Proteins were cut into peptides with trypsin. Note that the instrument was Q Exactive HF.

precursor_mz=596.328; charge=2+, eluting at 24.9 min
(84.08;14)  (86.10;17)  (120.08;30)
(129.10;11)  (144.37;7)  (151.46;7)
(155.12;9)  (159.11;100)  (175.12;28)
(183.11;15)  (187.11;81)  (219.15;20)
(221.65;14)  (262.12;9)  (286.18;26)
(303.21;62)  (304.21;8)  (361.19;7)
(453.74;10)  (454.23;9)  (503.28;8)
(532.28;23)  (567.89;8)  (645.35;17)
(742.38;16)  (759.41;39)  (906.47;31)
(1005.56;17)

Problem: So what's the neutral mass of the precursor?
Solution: The m/z less the proton mass (1.00728), all multiplied by 2, is 1190.641 Da.

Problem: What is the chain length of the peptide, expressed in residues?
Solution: Number of residues: 10.

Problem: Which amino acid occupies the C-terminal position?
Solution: Arginine (R).

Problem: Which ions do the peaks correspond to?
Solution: 175.12 (y1 +R); 303.21 (y2 +K); 532.28 (y4 +ND); 759.41 (y6 +NI); 906.47 (y7 +F); 453.74 (y7²⁺); 1005.56 (y8 +V); 503.28 (y8²⁺); 187.11 (b2 +SV); 286.18 (b3 +V); 742.38 (y6-NH3); 159.11 (a2); 262.12 (internal FN); 361.19 (internal VFN); 84.08 (imm. K-NH3); 86.10 (imm. L/I); 120.08 (imm. F)

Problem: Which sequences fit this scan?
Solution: SVVFNINDKR
ID confidence: near certain, 99%

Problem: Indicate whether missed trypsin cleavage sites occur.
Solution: It contains 1, located after K9.

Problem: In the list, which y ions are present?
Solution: y1, y2, y4, y6, y7 and y8.